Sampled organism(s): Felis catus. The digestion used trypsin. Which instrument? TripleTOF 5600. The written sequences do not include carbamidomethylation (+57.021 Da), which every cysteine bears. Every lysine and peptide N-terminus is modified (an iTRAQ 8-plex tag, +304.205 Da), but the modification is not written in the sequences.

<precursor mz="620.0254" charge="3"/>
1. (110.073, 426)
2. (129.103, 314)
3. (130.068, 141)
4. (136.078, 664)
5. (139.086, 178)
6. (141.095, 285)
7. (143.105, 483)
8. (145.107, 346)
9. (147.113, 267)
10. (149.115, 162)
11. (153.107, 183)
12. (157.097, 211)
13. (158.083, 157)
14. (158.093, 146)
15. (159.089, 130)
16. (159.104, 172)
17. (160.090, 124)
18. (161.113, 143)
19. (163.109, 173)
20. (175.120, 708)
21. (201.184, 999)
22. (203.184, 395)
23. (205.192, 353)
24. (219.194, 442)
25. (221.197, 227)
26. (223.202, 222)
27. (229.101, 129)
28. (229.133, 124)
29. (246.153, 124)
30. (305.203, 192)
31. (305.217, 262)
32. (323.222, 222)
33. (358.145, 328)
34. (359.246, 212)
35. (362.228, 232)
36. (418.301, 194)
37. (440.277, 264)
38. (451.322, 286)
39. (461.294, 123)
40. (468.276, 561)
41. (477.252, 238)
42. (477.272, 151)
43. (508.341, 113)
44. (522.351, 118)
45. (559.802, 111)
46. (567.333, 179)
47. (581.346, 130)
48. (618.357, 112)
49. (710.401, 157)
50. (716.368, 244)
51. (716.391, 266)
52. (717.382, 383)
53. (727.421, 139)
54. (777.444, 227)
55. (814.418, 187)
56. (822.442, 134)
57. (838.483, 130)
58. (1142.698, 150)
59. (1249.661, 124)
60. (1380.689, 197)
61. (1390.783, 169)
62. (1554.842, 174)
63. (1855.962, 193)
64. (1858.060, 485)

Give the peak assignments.
175.120 [y1 +R], 246.153 [y2 +A], 359.246 [y3 +I], 716.368 [y6 +PME], 1390.783 [y9 +LEK], 468.276 [b1 +Y], 710.401 [b3 +LE], 1142.698 [b4 +K], 158.093 [y1-NH3], 229.133 [y2-NH3], 440.277 [a1], 1858.060 [precursor], 358.145 [int PME], 136.078 [Imm-Y]

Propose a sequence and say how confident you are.
YLEKPMEIAR
Assignment confidence: 98%

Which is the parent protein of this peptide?
Signal transducer and activator of transcription (STAT3, A0ABI7ZCK2), residues 94 to 103.

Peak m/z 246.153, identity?
At m/z 246.153: y2, corresponding to the last 2 residues (AR), charge 1+.

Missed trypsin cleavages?
Count: 0.

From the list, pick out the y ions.
y1, y2, y3, y6 and y9.